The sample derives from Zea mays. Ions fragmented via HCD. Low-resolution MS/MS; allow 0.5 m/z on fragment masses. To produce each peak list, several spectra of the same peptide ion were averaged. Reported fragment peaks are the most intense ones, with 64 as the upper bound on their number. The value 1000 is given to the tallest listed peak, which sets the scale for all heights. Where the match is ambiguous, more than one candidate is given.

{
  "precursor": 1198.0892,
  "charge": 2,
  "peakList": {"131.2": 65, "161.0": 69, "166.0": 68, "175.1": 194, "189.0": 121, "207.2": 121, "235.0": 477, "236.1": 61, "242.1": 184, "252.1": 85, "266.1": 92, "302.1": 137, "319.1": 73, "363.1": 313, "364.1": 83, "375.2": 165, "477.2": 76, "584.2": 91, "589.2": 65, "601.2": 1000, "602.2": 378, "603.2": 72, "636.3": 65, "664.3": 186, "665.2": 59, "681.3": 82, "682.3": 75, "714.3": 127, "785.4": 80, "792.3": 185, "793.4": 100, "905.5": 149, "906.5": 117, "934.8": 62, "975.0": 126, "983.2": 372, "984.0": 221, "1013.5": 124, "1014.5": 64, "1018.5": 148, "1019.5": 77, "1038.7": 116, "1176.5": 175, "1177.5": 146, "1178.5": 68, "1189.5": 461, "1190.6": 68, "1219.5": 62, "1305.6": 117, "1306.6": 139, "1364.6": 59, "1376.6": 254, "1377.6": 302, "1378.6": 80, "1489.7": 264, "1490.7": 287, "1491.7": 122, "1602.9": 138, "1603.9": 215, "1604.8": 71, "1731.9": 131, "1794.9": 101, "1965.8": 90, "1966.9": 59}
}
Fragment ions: y1 at 175.1, y3 at 375.2, y5 at 601.2, y6 at 714.3, y7 at 785.4, y9 at 1013.5, y10 at 1176.5, y10²⁺ at 589.2, y11 at 1305.6, y12 at 1376.6, y13 at 1489.7, y14 at 1602.9, y15 at 1731.9, y16²⁺ at 934.8, y17 at 1965.8, y17²⁺ at 983.2, b2 at 189.0, b3 at 302.1, b6 at 664.3, b7 at 793.4, b9 at 1019.5, b11 at 1219.5, b16 at 1794.9, y5-NH3 at 584.2, y18-H2O²⁺ at 1038.7, b12-H2O at 1364.6, a2 at 161.0, a6 at 636.3, prec-H2O²⁺ at 1189.5, y5+i at 602.2, b6+i at 665.2, y9+i at 1014.5, y10+i at 1177.5, y13+i at 1490.7, y17+i at 1966.9
Peptide: GMLQPHQ[+0.9840]IIAEYNNAIPEAER (55%); or GMLQPHQIIAEYNN[+0.9840]AIPEAER (30%); or GMLQPHQIIAEYN[+0.9840]NAIPEAER (10%)
The peaks do not settle the modification site.
Organism: Zea mays